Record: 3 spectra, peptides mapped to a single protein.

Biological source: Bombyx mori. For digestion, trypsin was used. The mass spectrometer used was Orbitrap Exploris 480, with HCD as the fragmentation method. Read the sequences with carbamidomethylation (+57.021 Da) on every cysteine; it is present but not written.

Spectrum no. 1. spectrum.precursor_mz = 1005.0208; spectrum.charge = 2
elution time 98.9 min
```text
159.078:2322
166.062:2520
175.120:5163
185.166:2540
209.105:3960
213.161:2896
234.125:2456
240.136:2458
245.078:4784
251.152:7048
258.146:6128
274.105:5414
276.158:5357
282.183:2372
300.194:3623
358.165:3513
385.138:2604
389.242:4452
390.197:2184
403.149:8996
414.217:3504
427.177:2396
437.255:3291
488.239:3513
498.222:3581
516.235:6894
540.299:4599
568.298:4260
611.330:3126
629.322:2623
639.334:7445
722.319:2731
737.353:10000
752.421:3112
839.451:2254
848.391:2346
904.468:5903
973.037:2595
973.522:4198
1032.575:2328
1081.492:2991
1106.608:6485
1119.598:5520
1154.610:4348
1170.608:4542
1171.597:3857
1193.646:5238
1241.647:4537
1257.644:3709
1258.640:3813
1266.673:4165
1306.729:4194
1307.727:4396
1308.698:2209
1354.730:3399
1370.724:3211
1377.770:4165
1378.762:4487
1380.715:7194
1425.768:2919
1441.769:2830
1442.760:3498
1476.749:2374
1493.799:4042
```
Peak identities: 276.158 [y2 +EK], 389.242 [y3 +L], 904.468 [y8], 1032.575 [y9 +K], 1119.598 [y10 +S], 1266.673 [y11 +F], 1380.715 [y12 +N], 1493.799 [y13 +L], 159.078 [b2 +SA], 274.105 [b3 +D], 403.149 [b4 +E], 516.235 [b5 +L], 629.322 [b6 +L], 258.146 [y2-H2O], 385.138 [b4-H2O], 498.222 [b5-H2O], 488.239 [a5], 358.165 [DEL internal]
Best match: SADELLNFSKGEESLLEK [high]
Probably co-isolated: IVSM(ox)HALSPIVYMNYVR (2+), giving 175.120 [y1], 213.161 [b2], 300.194 [b3], 437.255 [y3], 1154.610 [y9], 1241.647 [y10], 1354.730 [y11], 1425.768 [y12]

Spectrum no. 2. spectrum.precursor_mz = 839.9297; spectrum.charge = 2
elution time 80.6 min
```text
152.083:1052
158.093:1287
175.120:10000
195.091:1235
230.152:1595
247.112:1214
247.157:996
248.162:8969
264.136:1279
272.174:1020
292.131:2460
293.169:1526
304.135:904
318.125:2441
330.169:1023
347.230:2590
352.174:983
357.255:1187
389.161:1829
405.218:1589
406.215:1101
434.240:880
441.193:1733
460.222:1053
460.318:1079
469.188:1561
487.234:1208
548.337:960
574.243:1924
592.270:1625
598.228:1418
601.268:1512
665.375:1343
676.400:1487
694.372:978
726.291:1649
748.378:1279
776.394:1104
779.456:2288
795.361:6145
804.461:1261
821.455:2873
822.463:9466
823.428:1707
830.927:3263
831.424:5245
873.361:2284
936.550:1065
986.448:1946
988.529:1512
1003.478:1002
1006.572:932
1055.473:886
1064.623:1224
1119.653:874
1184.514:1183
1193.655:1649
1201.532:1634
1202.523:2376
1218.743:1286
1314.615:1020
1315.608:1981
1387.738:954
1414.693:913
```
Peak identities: 248.162 [y2 +TK], 347.230 [y3 +V], 460.318 [y4 +L], 676.400 [y6 +SE], 936.550 [y8 +FI], 1064.623 [y9 +Q], 1193.655 [y10 +E], 1387.738 [y12 +GH], 694.372 [y12^2], 292.131 [b2 +QY], 1003.478 [b8], 230.152 [y2-H2O], 469.188 [b4-NH3], 598.228 [b5-NH3], 726.291 [b6-NH3], 873.361 [b7-NH3], 986.448 [b8-NH3], 1201.532 [b10-H2O], 1202.523 [b10-NH3], 601.268 [b10-H2O^2], 1314.615 [b11-H2O], 1315.608 [b11-NH3], 1414.693 [b12-NH3], 264.136 [a2], 830.927 [parent-H2O^2], 831.424 [parent-NH3^2], 195.091 [GH internal], 330.169 [ISE internal]
Best match: QYGHEQFISELVTK [very high]

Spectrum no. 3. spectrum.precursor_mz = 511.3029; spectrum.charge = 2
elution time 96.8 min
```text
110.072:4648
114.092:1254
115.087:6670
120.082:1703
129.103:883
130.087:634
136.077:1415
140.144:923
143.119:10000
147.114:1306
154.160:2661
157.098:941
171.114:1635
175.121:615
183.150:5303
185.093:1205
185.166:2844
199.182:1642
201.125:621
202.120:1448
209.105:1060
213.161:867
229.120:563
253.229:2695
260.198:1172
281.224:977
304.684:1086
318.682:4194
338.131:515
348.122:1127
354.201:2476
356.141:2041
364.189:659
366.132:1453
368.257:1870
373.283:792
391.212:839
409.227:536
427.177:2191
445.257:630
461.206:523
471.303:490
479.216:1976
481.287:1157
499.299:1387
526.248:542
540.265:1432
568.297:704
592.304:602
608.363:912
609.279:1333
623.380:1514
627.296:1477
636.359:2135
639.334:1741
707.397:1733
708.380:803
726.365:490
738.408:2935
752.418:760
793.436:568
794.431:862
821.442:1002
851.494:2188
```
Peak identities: 147.114 [y1 +K], 260.198 [y2 +L], 373.283 [y3 +L], 623.380 [y5 +SY], 738.408 [y6 +D], 851.494 [y7 +I], 171.114 [b2 +GI], 129.103 [y1-H2O], 130.087 [y1-NH3], 143.119 [a2], 348.122 [DSY-H2O internal], 364.189 [SYL internal], 366.132 [DSY internal], 479.216 [IDSY internal], 136.077 [imm(Y)]
Best match: GIIDSYLLK [very high]

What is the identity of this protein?
T-complex protein 1 subunit theta (791084, A1YM11).

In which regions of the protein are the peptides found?
QYGHEQFISELVTK (172-185), SADELLNFSKGEESLLEK (261-278), GIIDSYLLK (496-504).

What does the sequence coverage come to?
Coverage = 41/545 residues = 8%.